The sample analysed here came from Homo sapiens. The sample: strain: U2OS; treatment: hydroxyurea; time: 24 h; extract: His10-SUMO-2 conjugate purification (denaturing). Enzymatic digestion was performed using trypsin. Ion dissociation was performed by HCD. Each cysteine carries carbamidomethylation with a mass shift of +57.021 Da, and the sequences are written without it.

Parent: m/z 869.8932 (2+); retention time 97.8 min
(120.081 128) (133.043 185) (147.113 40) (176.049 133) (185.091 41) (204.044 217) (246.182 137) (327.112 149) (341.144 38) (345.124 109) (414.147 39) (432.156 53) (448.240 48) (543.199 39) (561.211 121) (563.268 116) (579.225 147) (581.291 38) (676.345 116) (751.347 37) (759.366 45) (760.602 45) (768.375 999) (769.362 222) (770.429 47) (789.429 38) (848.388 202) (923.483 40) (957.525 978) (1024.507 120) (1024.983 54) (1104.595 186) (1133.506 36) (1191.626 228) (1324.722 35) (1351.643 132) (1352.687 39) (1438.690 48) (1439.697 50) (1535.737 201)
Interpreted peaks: y14(2+) = 768.375 | y9 = 957.525 | y11 = 1191.626 | b1 = 204.044 | y14 = 1535.737 | y10 = 1104.595 | imm(C(cam)) = 133.043 | int. PSC-H2O = 327.112 | int. PSCSF = 579.225 | y2 = 246.182 | a1 = 176.049 | imm(F) = 120.081 | y5 = 563.268 | y6 = 676.345 | int. PSC = 345.124 | int. PSCS = 432.156 | y13 M+1 = 1439.697 | y4 = 448.240 | y13 = 1438.690 | y14-H2O(2+) = 759.366 | int. PS = 185.091 | y1 = 147.113 | y7 = 789.429
Proposed sequence: [+43.0058]-CPSCSFPALLDSDVK (0.99)
Chemical formula: C73H115N19O26S2
Theoretical neutral mass: 1737.7702 Da
Explained intensity: 77%
Backbone bonds with an ion: 11 of 14
Protein match: E3 ubiquitin-protein ligase RNF216 (RNF216, Q9NWF9)
Neutral mass: 1737.772 Da